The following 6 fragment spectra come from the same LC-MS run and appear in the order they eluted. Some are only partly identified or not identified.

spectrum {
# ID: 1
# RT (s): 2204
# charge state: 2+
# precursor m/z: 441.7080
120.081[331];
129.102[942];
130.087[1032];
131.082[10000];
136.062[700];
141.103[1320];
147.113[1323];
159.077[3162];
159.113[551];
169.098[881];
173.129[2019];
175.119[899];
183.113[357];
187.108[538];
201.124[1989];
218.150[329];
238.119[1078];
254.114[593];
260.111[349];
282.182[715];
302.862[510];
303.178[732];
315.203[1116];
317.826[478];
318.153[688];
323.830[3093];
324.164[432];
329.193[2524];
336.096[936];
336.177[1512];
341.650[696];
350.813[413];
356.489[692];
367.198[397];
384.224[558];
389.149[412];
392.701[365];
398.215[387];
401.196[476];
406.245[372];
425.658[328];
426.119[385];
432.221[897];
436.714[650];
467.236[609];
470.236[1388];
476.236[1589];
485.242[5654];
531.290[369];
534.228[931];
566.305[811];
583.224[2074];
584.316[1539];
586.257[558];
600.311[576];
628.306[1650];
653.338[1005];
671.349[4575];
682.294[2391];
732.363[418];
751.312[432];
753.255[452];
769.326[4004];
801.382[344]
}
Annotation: 173.129 is a2 | 175.119 is y1 | 183.113 is b2-H2O | 201.124 is b2 | 282.182 is b3-H2O | 329.193 is y3 | 336.177 is y7-H3PO4^2 | 341.650 is y6^2 | 398.215 is y4-H3PO4 | 485.242 is y5-H3PO4 | 583.224 is y5 | 584.316 is y6-H3PO4 | 671.349 is y7-H3PO4 | 682.294 is y6 | 751.312 is y7-H2O | 769.326 is y7
Sequences that fit:
1. ISVSS[Phospho]PGR, probable
2. ISVS[Phospho]SPGR, outside chance
Same sequence; the site is what is uncertain.

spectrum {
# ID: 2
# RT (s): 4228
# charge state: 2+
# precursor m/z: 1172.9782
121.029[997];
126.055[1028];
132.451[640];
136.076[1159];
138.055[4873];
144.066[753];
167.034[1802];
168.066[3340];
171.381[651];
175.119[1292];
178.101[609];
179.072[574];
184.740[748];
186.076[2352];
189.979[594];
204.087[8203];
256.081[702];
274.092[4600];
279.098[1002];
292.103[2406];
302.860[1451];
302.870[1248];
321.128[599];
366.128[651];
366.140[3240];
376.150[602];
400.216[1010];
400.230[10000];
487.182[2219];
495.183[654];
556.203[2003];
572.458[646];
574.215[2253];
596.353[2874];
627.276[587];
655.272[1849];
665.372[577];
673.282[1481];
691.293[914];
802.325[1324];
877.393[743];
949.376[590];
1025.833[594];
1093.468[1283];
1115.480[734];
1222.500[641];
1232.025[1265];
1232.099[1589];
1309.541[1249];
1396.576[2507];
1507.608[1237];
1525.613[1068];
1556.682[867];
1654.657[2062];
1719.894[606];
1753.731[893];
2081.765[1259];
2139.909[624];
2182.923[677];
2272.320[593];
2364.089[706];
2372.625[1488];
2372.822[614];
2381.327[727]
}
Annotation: 136.076 is imm(Y) | 175.119 is y1 | 366.128 is YDS internal | 376.150 is PYD internal | 400.230 is y3 | 487.182 is b4-H2O | 574.215 is b5-H2O | 596.353 is y5 | 655.272 is y11^2 | 665.372 is y6-H3PO4 | 673.282 is b6-H2O | 691.293 is b6 | 802.325 is b7-H2O | 877.393 is y7 | 949.376 is b8 | 1093.468 is y9 | 1222.500 is y10 | 1309.541 is y11 | 1396.576 is y12 | 1507.608 is y13-H2O | 1525.613 is y13 | 1556.682 is y14-H3PO4 | 1654.657 is y14 | 1753.731 is y15
Sequences that fit:
1. EPYDSVEESSESENS[Phospho]PVPQR, secure

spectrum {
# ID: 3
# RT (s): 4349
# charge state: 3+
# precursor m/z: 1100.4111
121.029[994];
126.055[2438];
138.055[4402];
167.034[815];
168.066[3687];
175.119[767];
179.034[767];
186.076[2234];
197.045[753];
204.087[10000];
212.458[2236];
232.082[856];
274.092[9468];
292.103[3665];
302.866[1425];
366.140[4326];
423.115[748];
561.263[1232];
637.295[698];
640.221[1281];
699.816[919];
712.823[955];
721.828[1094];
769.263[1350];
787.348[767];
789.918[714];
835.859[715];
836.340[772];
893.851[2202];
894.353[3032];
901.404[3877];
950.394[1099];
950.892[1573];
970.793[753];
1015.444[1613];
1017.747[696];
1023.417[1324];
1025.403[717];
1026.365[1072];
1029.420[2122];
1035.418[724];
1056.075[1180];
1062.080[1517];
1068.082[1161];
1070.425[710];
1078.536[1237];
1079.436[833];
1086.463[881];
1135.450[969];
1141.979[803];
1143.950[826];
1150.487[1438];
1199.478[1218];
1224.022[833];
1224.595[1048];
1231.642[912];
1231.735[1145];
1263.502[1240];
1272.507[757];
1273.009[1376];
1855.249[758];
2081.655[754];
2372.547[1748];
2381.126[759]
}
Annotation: 175.119 is y1 | 561.263 is y4 | 721.828 is y12-H3PO4^2 | 787.348 is y13-H3PO4^2 | 836.340 is y13^2 | 893.851 is y14^2 | 894.353 is y14^2 isotope | 901.404 is y7 | 950.394 is y15^2 | 950.892 is y15^2 isotope | 1015.444 is y8 | 1070.425 is y17-H2O^2 | 1079.436 is y17^2 | 1135.450 is y18-NH3^2 | 1143.950 is y18^2 | 1199.478 is y19-NH3^2 | 1272.507 is y20^2 | 1273.009 is y20^2 isotope
Sequences that fit:
1. ESES[Phospho]DQEQEEEIDMTS[Phospho]EKNPQDEQER, outside chance
2. ES[Phospho]ESDQEQEEEIDMTS[Phospho]EKNPQDEQER, outside chance
3. ESES[Phospho]DQEQEEEIDMT[Phospho]SEKNPQDEQER, outside chance
4. ES[Phospho]ESDQEQEEEIDMT[Phospho]SEKNPQDEQER, outside chance
Same sequence; the site is what is uncertain.

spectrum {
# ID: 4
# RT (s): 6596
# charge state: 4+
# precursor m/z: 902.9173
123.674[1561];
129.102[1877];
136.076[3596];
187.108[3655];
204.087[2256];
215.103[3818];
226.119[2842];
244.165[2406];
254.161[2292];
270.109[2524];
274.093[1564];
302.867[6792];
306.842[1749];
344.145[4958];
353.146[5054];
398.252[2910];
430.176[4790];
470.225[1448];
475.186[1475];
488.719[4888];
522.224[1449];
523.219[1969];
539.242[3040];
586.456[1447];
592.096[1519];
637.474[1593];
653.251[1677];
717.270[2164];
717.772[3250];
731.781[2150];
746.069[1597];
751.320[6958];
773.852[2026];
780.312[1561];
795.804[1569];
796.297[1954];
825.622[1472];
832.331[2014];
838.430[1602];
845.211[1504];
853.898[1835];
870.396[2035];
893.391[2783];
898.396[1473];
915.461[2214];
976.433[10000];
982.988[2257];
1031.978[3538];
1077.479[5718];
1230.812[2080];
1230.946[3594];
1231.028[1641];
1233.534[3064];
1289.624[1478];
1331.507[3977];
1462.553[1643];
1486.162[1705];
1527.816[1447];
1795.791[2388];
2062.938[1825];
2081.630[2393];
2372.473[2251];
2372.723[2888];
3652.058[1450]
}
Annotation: 270.109 is PGD internal | 398.252 is b3 | 470.225 is PGDTV internal | 488.719 is y8^2 | 539.242 is y4 | 751.320 is y6 | 773.852 is y14^2 | 898.396 is b16^2 | 976.433 is y8 | 982.988 is b19-H3PO4^2 | 1031.978 is b19^2 | 1077.479 is y9 | 1795.791 is b16 | 2062.938 is b19
Sequences that fit:
1. LQRPPPEGPES[Phospho]PETAEPGLPGDTVTPQPDC[Carbamidomethyl]GFR, uncertain

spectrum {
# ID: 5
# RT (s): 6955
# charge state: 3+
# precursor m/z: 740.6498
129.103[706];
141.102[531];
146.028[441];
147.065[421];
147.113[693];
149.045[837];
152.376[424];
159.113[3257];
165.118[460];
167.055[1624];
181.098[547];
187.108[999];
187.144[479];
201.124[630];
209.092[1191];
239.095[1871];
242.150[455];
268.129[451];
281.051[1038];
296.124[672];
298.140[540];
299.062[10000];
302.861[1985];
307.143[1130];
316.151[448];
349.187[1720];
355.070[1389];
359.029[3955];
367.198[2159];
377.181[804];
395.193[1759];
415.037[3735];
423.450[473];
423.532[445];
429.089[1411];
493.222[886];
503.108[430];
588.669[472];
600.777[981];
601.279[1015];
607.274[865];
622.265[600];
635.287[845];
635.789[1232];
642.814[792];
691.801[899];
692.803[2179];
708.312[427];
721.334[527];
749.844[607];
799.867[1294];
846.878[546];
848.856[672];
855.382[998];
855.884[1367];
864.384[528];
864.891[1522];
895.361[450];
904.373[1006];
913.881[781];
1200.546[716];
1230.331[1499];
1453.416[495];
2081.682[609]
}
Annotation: 129.103 is y1-H2O | 147.113 is y1 | 181.098 is a2 | 209.092 is b2 | 268.129 is a3 | 296.124 is b3 | 298.140 is SVE-H2O internal | 307.143 is y2 | 316.151 is SVE internal | 367.198 is a4 | 377.181 is b4-H2O | 395.193 is b4 | 493.222 is y3 | 600.777 is y10^2 | 601.279 is y10^2 isotope | 607.274 is b6-H2O | 622.265 is y4 | 635.287 is y11-H3PO4^2 | 635.789 is y11-H3PO4^2 isotope | 692.803 is y12-H3PO4^2 | 721.334 is y5 | 799.867 is y14-H3PO4^2 | 848.856 is y14^2 | 864.384 is y15-H3PO4^2 | 904.373 is y15-H2O^2 | 1200.546 is y10
Sequences that fit:
1. [Gln->pyro-Glu]-QPSVETLDS[Phospho]PTGSHVEWC[Carbamidomethyl]K, secure

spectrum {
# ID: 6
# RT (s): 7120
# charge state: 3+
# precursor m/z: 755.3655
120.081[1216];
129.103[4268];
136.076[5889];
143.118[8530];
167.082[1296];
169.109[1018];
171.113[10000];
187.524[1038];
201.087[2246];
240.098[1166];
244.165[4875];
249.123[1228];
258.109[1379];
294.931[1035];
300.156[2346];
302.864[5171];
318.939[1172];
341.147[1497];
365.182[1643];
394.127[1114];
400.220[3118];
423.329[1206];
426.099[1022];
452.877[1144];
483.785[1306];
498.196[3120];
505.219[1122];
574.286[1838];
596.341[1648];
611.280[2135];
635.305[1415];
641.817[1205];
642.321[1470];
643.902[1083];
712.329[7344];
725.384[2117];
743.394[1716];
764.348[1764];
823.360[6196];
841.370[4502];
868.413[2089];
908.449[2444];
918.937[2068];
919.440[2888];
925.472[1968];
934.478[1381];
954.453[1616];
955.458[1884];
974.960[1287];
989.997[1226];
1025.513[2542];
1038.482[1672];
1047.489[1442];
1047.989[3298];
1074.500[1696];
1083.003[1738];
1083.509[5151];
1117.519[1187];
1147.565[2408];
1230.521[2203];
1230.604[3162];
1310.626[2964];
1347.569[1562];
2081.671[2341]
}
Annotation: 120.081 is imm(F) | 129.103 is y1-H2O | 136.076 is imm(Y) | 143.118 is a2 | 171.113 is b2 | 201.087 is AE internal | 240.098 is EQ-H2O internal | 244.165 is y2 | 249.123 is TF internal | 258.109 is EQ internal | 300.156 is b3 | 394.127 is DDY internal | 400.220 is y4-H3PO4 | 498.196 is y4 | 574.286 is b10^2 | 611.280 is y5 | 712.329 is y6 | 743.394 is y7-H3PO4 | 823.360 is y7-H2O | 841.370 is y7 | 868.413 is y14^2 | 918.937 is y15^2 | 919.440 is y15^2 isotope | 954.453 is y8 | 955.458 is y8 isotope | 1038.482 is y17-H2O^2 | 1047.489 is y17^2 | 1047.989 is y17^2 isotope | 1074.500 is y18-NH3^2 | 1083.003 is y18^2 | 1117.519 is y9 | 1147.565 is b10 | 1310.626 is b11 | 1347.569 is y11
Sequences that fit:
1. VAEQTFIKDDYLETISS[Phospho]PK, probable
2. VAEQTFIKDDYLETIS[Phospho]SPK, outside chance
Same sequence; the site is what is uncertain.

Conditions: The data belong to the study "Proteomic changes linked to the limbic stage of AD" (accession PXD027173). Sample organism: Homo sapiens. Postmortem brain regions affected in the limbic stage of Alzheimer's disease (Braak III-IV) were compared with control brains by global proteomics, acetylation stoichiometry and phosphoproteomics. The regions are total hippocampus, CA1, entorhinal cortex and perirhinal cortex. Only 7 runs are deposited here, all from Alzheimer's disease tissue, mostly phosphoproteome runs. Cryostat sections lysed in SDS/DTT, alkylated, ethanol precipitated; lysines chemically acetylated with NAS-d3 for global/acetylome, or Fe(III)-IMAC phosphopeptide enrichment; tryptic digestion; nanoLC C18 on Q Exactive HF-X, top20 or top15 DDA. Experimental condition: material: brain tissue, entorhinal cortex; clinical group: Alzheimer's disease (Braak stage III-IV); extract: Fe(III)-IMAC phosphopeptide enrichment. The proteins had been digested by trypsin. Fragmentation was done with HCD.